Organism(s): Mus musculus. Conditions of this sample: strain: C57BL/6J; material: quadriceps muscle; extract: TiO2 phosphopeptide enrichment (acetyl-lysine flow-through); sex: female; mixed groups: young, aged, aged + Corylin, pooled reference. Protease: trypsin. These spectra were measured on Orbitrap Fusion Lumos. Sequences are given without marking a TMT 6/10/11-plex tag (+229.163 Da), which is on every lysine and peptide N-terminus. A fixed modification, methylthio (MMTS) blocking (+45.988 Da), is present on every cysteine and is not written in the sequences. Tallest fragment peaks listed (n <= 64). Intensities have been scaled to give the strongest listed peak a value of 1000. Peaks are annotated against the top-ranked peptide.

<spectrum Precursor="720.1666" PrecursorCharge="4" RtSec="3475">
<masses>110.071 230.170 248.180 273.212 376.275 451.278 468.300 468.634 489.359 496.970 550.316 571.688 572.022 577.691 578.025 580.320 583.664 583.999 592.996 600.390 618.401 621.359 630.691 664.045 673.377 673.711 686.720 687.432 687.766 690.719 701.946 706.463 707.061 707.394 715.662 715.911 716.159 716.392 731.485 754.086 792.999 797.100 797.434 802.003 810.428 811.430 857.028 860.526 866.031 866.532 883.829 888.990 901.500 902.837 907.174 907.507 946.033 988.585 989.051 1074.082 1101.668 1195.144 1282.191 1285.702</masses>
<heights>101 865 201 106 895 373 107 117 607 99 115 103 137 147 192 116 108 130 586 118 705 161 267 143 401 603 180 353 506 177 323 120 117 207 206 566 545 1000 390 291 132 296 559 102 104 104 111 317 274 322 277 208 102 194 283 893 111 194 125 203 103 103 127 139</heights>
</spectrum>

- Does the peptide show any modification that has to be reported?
  Yes (deamidation on Q14).

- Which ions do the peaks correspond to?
  - 376.275: y1+
- 489.359: y2+
- 618.401: y3+
- 731.485: y4+
- 860.526: y5+
- 988.585: y6+
- 1101.668: y7+
- 989.051: y12++
- 451.278: b4++
- 580.320: b6++
- 888.990: b9++
- 592.996: b9+++
- 630.691: b10+++
- 673.377: b11+++
- 1074.082: b12++
- 716.392: b12+++
- 754.086: b13+++
- 1195.144: b14++
- 797.100: b14+++
- 600.390: y3-H2O+
- 273.212: a1+
- 715.662: p-H2O++++
- 715.911: p-NH3++++
- 230.170: intact tag
- 673.711: b11+++ 13C
- 716.159: p-NH3++++ 13C
- 797.434: b14+++ 13C

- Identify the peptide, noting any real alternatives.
  1) AQKDEEKMEIQEIQ(deam)LK	confident

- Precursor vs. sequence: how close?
  From the calculated m/z, 720.1658, an error of +1.1 ppm follows.

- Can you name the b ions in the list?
  b4, b6, b9, b10, b11, b12, b13 and b14.

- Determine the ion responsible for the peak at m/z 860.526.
  Identity of m/z 860.526: y5+ - the last 5 residues (EIQLK), charge 1+.